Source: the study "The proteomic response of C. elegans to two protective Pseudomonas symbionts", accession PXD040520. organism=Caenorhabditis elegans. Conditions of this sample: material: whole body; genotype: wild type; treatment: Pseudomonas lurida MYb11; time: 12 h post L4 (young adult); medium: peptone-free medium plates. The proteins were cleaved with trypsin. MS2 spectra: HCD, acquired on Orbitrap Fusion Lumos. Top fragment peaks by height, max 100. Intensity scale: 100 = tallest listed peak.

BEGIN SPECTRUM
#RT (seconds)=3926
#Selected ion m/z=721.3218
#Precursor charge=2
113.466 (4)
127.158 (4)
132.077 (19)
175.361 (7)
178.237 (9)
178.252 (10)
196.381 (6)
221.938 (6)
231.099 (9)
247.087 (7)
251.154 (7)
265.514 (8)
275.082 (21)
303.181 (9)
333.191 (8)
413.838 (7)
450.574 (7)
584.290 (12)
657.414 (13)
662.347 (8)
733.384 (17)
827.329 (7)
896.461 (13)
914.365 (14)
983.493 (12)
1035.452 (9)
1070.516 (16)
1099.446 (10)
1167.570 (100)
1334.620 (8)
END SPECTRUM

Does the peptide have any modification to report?
Yes, record carbamidomethylation on C2.

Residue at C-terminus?
Arginine, R.

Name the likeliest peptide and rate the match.
NC(+57.02)PSSYATLDASR 99%

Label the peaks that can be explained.
247.09 a2 | 275.08 b2 | 333.19 y3 | 584.29 y11++ | 662.35 y6 | 733.38 y7 | 896.46 y8 | 983.49 y9 | 1070.52 y10 | 1167.57 y11

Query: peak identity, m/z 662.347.
m/z 662.347 represents y6, namely the last 6 residues (TLDASR), charge 1+.

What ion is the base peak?
Peak at m/z 1167.570, assigned y11: the last 11 residues (PSSYATLDASR), charge 1+.